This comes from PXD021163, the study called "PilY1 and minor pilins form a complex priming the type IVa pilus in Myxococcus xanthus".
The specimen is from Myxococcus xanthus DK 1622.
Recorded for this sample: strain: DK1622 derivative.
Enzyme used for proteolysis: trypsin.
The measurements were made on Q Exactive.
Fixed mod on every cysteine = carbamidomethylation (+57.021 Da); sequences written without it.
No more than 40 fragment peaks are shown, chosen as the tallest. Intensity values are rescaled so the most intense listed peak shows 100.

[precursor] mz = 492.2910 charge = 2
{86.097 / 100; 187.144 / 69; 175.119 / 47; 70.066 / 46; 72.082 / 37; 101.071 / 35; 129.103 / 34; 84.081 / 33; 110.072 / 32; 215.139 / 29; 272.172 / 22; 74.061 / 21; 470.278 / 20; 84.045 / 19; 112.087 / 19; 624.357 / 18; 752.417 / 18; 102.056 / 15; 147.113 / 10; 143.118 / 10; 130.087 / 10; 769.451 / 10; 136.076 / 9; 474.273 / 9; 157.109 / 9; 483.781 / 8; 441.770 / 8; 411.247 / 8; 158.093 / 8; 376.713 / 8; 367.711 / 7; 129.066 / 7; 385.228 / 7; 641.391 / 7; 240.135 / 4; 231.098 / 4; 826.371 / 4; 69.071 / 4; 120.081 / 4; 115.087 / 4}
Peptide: TLQNVRPR - favoured / TIQNVRPR - outside chance
Peak labels under the best match:
- y1, 175.12
- y2, 272.17
- y5, 641.39
- y6, 769.45
- y6++, 385.23
- y7++, 441.77
- b2, 215.14
- y1-H2O, 157.11
- y1-NH3, 158.09
- y3-NH3, 411.25
- y5-NH3, 624.36
- y6-NH3, 752.42
- y6-NH3++, 376.71
- a1, 74.06
- a2, 187.14
- prec-NH3++, 483.78
- imm(P), 70.07
- imm(V), 72.08
- imm(Q-NH3), 84.05
- imm(L/I), 86.10
- imm(Q), 101.07
- imm(R-NH3), 112.09